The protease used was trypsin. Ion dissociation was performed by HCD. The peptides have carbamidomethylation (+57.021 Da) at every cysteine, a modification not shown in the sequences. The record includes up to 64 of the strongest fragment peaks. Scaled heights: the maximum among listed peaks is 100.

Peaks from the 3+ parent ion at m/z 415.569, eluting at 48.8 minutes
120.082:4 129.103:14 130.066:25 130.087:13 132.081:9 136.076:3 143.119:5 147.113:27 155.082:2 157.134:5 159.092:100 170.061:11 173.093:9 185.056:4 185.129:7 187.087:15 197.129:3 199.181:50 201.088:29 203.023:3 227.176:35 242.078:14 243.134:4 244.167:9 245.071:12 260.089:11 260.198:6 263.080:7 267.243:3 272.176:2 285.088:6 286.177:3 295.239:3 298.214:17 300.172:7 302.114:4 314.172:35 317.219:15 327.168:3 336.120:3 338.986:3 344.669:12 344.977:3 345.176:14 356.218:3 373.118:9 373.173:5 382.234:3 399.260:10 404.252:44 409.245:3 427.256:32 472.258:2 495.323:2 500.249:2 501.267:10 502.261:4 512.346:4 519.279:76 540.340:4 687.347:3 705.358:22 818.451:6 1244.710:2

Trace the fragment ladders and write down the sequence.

At charge 3+, a precursor m/z of 415.569 gives a neutral mass of 1243.685 Da.

The y-ion series, read from the C-terminus, with a start of 19.018 (water plus a proton):
y1 147.113: +128.095 = K
y2 260.198: +113.085 = L/I
y3 317.219: +57.021 = G
y4 404.252: +87.033 = S
y5 519.279: +115.027 = D
y6 705.358: +186.079 = W
y7 818.451: +113.093 = L/I
Subtracting the last y ion from MH+: 426.24 = an open gap

b series from the N-terminal end, starting value H+ (1.007):
b2 227.176: +226.169 = perhaps L/I + L/I
b3 298.214: +71.038 = A
b4 427.256: +129.042 = E
b5 540.340: +113.084 = L/I

Combined: <gap 226.169>AELWDSGLK. These steps give only the mass of each gap. Mass does not tell L from I, so L stands for either.

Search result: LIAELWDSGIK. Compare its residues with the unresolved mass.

The gap of 226.169 is LI, calculated 226.168.
The peptide's calculated mass is 1243.681 Da.

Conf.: very strong, 99%
What each peak is: {"y1-18": 129.103, "y1-17": 130.087, "y1": 147.113, "int IA-28": 157.134, "immonium W": 159.092, "int AE-28": 173.093, "int IA": 185.129, "a2": 199.181, "int AE": 201.088, "b2": 227.176, "int DSG-18": 242.078, "int EL": 243.134, "int DSG": 260.089, "y2": 260.198, "int LW-28": 272.176, "b3": 298.214, "int LW": 300.172, "int WD": 302.114, "int IAE": 314.172, "y3": 317.219, "y6-17(2+)": 344.669, "int DSGI": 373.173, "a4": 399.260, "y4": 404.252, "b4-18": 409.245, "b4": 427.256, "int AELW": 500.249, "y5-18": 501.267, "a5": 512.346, "y5": 519.279, "b5": 540.340, "y6-18": 687.347, "y6": 705.358, "y7": 818.451}